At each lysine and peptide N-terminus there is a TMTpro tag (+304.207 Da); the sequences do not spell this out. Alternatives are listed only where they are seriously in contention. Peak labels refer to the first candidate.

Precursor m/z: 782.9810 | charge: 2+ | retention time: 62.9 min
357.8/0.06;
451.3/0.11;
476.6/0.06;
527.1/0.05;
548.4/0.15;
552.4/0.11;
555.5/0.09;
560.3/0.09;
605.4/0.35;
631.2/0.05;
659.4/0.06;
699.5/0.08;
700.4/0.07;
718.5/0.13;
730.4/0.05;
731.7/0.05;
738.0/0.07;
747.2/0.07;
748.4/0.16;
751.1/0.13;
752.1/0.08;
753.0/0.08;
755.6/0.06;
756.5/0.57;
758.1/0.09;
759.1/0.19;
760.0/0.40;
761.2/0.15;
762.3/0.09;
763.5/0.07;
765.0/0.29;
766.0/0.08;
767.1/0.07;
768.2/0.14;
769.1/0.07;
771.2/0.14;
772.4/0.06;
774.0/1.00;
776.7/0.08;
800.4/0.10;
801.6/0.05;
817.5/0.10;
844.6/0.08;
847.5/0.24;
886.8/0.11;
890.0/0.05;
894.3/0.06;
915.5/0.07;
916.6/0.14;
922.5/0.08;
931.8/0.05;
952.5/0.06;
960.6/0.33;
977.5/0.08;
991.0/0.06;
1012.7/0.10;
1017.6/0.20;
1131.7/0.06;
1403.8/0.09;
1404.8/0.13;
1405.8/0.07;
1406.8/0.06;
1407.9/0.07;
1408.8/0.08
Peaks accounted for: 451.3 y1, 605.4 y3, 718.5 y4, 817.5 y5, 1131.7 y8, 748.4 b4, 847.5 b5, 960.6 b6, 800.4 y5-NH3, 730.4 b4-H2O, 548.4 y2 or b2, 1017.6 b7 or y7, 774.0 p-H2O(2+), 801.6 y5-NH3 iso1
Peptide call: ENSIVIGPK
Certainty: 99%
Molecular formula: C58[13C]14H123N13[15N]4O20
Precursor mass error: -0.4 ppm
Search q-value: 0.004
Protein: FACT complex subunit spt16 (dre4, Q8IRG6)
Organism: Drosophila melanogaster
Measured neutral mass: 1563.947 Da
Order not fixed by the main ion series: N2-I4, G7-P8

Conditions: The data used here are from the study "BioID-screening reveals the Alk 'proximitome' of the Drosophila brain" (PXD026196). Source organism: Drosophila melanogaster. enzyme=trypsin. The spectra come from Orbitrap Fusion Lumos, and fragmentation was by CID. Low-resolution MS/MS; allow 0.5 m/z on fragment masses.